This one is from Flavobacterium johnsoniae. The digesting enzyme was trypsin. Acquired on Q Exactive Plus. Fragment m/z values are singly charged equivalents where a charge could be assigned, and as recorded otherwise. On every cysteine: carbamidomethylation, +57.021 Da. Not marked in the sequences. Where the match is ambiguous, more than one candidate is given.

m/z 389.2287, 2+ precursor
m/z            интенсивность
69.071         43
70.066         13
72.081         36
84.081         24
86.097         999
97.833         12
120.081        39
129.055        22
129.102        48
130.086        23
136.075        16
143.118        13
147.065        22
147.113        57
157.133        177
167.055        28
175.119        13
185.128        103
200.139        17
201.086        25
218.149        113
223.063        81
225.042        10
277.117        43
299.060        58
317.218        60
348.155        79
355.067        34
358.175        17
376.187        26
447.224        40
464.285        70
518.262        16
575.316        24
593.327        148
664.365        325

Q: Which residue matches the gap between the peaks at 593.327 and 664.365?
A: The gap amounts to 71.038; the matching residue is alanine (A) at residue mass 71.037.

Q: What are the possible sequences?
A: IAEFVAK 95%

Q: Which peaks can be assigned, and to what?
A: 86.097 is immonium L/I | 664.365 is y6 | 157.133 is a2 | 593.327 is y5 | 218.149 is y2 | 185.128 is b2 | 348.155 is int AEF | 464.285 is y4 | 317.218 is y3 | 147.113 is y1 | 129.102 is y1-H2O | 277.117 is int EF | 447.224 is int AEFV | 120.081 is immonium F | 72.081 is immonium V | 376.187 is int EFV | 201.086 is int AE | 575.316 is y5-H2O | 84.081 is immonium K-NH3 | 130.086 is y1-NH3 | 200.139 is y2-H2O | 358.175 is int EFV-H2O